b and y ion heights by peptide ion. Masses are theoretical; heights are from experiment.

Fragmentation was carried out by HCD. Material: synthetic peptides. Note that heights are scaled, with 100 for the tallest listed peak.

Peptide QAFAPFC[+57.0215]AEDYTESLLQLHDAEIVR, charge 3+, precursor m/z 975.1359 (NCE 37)
1901.960:6 y16
1786.933:6 y15
1623.870:20 y14
1522.822:21 y13
1393.780:30 y12
1306.748:18 y11
1193.664:51 y10
1080.580:47 y9
1051.524:4 y18++
952.521:57 y8
951.484:5 y16++
839.437:81 y7
812.439:6 y14++
702.378:47 y6
697.394:3 y12++
662.330:3 b6
597.336:7 y10++
587.351:90 y5
516.314:15 y4
476.764:4 y8++
420.222:17 y7++
418.208:9 b4
387.271:19 y3
347.171:100 b3
274.187:8 y2
200.103:58 b2
175.119:39 y1

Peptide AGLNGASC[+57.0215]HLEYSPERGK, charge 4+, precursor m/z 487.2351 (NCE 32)
1215.612:5 y10
1078.553:11 y9
965.469:21 y8
852.892:32 y15++
836.426:33 y7
795.870:50 y14++
767.359:21 y13++
731.841:78 y12++
688.325:17 y11++
673.363:45 y6
608.309:33 y10++
586.331:100 y5
568.930:4 y15+++
539.780:8 y9++
530.916:10 y14+++
511.909:6 y13+++
489.278:6 y4
488.230:11 y12+++
483.238:6 y8++
418.717:6 y7++
360.235:8 y3
356.193:5 b4
337.185:12 y6++
293.669:46 y5++
242.150:11 b3
147.113:10 y1
129.066:22 b2

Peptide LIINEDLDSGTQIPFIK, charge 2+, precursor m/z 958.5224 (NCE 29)
1689.869:6 y15
1576.785:17 y14
1462.742:10 y13
1412.727:3 b13
1333.700:19 y12
1299.643:3 b12
1218.673:12 y11
1105.589:25 y10
1013.515:1 b9
990.562:19 y9
926.483:4 b8
903.530:11 y8
846.508:3 y7
811.456:2 b7
745.461:4 y6
698.372:8 b6
617.402:8 y5
583.345:5 b5
504.318:100 y4
454.302:4 b4
407.265:3 y3
340.259:5 b3
260.197:10 y2
227.175:35 b2
147.113:6 y1

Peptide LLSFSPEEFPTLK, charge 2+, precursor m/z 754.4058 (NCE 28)
1394.720:2 y12
1281.636:61 y11
1194.604:20 y10
1050.514:1 b9
1047.536:84 y9
960.504:100 y8
863.451:4 y7
734.408:6 y6
697.864:7 y12++
641.322:3 y11++
605.366:12 y5
548.308:7 b5
524.271:12 y9++
480.755:22 y8++
461.276:3 b4
458.297:24 y4
314.207:22 b3
260.197:2 y2
227.175:36 b2
147.113:5 y1